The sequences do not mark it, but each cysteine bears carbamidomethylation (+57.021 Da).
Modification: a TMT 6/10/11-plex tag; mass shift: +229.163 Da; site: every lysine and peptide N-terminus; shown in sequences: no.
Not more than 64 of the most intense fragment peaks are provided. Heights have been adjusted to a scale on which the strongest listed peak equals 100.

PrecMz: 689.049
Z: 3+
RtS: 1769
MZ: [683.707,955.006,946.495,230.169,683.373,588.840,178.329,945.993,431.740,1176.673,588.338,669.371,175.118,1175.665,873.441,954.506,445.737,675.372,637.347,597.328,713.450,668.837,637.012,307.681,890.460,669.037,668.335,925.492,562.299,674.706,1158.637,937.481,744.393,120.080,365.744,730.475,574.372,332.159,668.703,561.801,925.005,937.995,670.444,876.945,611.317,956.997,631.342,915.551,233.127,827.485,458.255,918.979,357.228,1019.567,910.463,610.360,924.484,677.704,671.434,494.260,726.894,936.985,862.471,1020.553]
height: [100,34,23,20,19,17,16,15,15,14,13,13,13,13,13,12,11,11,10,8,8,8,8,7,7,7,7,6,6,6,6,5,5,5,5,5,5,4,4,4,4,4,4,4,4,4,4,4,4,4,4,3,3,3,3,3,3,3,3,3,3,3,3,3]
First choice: GGNRFEPYANPTKR
P(correct): 99%
Formula: C86[13C]8H147N25[15N]2O25
Bond coverage: 8 of 13
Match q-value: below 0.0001
From protein: Heterogeneous nuclear ribonucleoprotein M (HNRNPM, P52272)
Taxon: Homo sapiens
Observed mass: 2064.125 Da
Order not fixed by the main ion series: G1-N3, F5-E6, P11-K13
What each peak is: 175.118 [y1+], 730.475 [y4+], 365.744 [y4++], 915.551 [y6+], 1175.665 [y8+], 588.338 [y8++], 458.255 [b3+], 307.681 [b4++], 890.460 [b6+], 445.737 [b6++], 494.260 [b7++], 611.317 [b9++], 668.335 [b10++], 713.450 [y4-NH3+], 357.228 [y4-NH3++], 827.485 [y5-NH3+], 1158.637 [y8-NH3+], 597.328 [b4-NH3+], 744.393 [b5-NH3+], 873.441 [b6-NH3+], 862.471 [a6+], 683.373 [precursor-NH3+++], 332.159 [internal PYA], 120.080 [immonium F], 230.169 [tag ion], 588.840 [y8++ M+1], 668.837 [b10++ M+1], 1176.673 [y8+ M+1]

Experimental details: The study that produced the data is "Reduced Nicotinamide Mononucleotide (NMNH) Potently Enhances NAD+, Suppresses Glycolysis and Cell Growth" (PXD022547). Material from Homo sapiens was analysed. Sample details: material: cultured cells. The proteins had been digested by trypsin. MS/MS on Orbitrap Fusion Lumos, fragmentation by HCD.